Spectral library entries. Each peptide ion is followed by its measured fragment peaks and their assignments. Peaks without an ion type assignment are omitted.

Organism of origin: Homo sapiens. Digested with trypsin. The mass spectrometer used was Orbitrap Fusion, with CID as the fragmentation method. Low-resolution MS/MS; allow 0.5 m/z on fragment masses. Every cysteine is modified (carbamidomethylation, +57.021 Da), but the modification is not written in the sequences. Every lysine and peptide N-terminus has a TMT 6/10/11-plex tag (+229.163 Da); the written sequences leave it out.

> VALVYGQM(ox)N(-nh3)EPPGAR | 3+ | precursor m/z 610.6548
870.4[32%] = y8
828.4[14%] = b14^2+
776.5[19%] = b5 iso1
775.4[75%] = b5
723.2[43%] = y7
715.9[13%] = y13^2+ or b11^2+
667.4[46%] = b10^2+
626.4[10%] = y6
554.5[82%] = b8^2+
528.3[100%] = y10^2+
514.3[13%] = b3 iso1
513.3[96%] = b3
499.8[31%] = y9^2+
498.3[12%] = y5 iso1
497.3[46%] = y5
479.2[15%] = y5-H2O
435.7[29%] = y8^2+
400.2[26%] = y4 or b2
Estimated confidence: high